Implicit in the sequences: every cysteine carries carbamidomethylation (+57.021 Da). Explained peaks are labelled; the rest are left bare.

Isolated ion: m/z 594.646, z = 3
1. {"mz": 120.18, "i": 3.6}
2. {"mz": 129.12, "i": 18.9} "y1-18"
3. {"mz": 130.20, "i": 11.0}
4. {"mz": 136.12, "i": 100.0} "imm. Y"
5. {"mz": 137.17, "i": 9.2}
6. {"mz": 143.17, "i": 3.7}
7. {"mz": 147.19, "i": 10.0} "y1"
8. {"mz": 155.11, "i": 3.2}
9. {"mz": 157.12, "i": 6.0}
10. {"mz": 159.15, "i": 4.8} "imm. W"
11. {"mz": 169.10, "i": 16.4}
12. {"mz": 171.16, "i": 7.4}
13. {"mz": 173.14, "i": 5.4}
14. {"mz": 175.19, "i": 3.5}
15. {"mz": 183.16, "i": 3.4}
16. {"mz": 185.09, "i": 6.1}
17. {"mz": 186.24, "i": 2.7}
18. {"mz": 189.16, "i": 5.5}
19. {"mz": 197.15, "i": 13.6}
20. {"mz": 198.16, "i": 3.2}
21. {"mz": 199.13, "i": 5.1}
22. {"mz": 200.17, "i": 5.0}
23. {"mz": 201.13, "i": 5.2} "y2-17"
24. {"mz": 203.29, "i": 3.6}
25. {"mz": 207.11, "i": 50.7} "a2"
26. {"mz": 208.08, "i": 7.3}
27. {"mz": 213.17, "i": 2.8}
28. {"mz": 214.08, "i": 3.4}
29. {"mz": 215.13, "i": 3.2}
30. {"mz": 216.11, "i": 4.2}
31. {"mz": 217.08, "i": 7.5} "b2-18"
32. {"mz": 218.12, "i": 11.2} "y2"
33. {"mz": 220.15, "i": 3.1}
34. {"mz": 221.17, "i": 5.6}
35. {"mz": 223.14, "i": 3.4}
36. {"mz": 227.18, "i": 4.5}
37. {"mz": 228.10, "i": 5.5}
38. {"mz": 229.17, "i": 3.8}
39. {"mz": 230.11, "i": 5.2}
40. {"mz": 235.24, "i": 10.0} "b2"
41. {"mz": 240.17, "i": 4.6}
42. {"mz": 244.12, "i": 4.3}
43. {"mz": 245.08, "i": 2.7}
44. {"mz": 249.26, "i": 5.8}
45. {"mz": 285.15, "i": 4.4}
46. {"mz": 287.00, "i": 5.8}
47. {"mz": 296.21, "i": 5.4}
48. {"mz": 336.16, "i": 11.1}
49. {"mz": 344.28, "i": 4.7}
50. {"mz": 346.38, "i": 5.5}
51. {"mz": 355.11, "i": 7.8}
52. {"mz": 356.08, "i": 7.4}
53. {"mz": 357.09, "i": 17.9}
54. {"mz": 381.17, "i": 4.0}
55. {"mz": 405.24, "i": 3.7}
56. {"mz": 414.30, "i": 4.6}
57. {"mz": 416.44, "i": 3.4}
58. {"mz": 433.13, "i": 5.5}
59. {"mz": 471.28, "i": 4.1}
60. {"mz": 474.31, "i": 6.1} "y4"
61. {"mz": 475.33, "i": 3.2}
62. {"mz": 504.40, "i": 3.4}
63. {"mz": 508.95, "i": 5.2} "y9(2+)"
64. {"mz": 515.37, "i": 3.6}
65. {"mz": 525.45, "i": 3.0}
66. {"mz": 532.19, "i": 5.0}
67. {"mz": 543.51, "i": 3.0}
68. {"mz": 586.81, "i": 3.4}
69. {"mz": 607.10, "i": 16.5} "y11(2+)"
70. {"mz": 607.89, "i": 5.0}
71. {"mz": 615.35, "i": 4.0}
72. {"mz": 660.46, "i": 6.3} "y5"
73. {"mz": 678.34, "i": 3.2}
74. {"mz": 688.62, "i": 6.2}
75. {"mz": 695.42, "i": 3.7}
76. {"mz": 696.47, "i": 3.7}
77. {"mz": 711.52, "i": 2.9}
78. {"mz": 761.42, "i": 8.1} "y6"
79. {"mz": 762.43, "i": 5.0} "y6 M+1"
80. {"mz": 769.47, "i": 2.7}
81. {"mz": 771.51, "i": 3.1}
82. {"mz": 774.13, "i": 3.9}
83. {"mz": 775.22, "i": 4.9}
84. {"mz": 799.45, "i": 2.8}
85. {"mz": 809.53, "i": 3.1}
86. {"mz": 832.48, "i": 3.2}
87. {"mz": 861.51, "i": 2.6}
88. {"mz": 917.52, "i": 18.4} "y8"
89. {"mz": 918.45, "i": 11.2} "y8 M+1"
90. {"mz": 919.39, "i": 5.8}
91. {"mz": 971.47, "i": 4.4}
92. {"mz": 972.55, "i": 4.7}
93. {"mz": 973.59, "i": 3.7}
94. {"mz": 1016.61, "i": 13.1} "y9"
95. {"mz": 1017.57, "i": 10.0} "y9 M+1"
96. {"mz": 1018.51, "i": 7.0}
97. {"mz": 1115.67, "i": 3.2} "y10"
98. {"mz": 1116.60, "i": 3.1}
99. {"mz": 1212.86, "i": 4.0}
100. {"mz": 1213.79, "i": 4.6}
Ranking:
* AYGDYPVVGVTWKQAK 99%
Modifications: none; Formula: C84H124N20O23; Backbone bonds with an ion: 10 of 15; Protein: GldK (pkn1_2, A0A1G5KD68)

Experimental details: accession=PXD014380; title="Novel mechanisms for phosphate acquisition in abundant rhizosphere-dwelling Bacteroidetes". In terms of species, the sample is from Flavobacterium sp. 316. Cultures in Minimal A medium (glucose) with 1.4 mM or 50 µM KH2PO4, harvested mid-exponential (~18 h); tryptic peptides, nanoLC reversed phase C18 (PepMap), Orbitrap Fusion, HCD with ion trap MS2, label-free quantification (MaxQuant). Sample details: strain: DSM2064 (UW101); treatment: phosphate replete; dose: 1.4 mM KH2PO4; medium: Minimal A medium with glucose. Protease: trypsin. MS/MS acquired on Orbitrap Fusion ETD. The fragment scans are low resolution (about ±0.5 m/z).